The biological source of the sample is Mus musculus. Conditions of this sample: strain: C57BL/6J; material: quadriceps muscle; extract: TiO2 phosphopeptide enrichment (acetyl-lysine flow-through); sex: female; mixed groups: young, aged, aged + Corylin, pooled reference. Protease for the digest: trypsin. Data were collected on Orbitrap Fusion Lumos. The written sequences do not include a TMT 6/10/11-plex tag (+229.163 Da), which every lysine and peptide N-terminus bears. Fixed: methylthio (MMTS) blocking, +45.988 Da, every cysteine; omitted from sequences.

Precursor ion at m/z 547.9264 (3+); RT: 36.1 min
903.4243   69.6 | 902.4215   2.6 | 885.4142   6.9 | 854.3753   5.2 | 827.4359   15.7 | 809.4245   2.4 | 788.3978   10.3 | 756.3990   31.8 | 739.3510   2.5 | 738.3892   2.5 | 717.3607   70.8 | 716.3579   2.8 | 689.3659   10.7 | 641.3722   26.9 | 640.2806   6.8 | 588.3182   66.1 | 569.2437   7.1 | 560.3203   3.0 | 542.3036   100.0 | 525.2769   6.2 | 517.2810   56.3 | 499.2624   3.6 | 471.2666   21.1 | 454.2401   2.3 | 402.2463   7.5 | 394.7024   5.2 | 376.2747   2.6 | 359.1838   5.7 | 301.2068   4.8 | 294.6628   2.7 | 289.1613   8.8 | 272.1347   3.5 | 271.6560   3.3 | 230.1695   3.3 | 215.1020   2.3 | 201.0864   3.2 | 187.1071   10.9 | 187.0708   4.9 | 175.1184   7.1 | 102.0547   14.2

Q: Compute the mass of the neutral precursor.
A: Computed: 1640.757 Da. Method: (m/z − 1.00728) × 3.

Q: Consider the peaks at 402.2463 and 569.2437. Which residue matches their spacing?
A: Here the gap is 166.9974, a match for serine (S) with phosphorylation with its residue mass of 166.9984.

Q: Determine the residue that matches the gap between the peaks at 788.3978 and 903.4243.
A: The two peaks differ by 115.0265; this matches aspartate (D), residue mass 115.0269.

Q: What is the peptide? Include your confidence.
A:
  ATDAEADVAS[+79.9663]LNR (confident, 99%)

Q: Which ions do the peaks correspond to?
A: 175.12: y1, 289.16: y2, 402.25: y3, 569.24: y4, 640.28: y5, 739.35: y6, 854.38: y7, 301.21: b1, 517.28: b3, 588.32: b4, 717.36: b5, 788.40: b6, 903.42: b7, 272.13: y2-NH3, 471.27: y4-H3PO4, 542.30: y5-H3PO4, 271.66: y5-H3PO4^2, 641.37: y6-H3PO4, 756.40: y7-H3PO4, 827.44: y8-H3PO4, 885.41: b7-H2O, 560.32: a4, 689.37: a5, 187.07: DA internal, 187.11: DV-CO internal, 201.09: AE internal, 215.10: DV internal, 102.05: imm. E, 230.17: intact tag

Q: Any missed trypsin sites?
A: Count: 0.

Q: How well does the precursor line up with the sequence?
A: The mass error is -2.2 ppm, as the calculated m/z is 547.9276.

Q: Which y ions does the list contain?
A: y1, y2, y3, y4, y5, y6 and y7.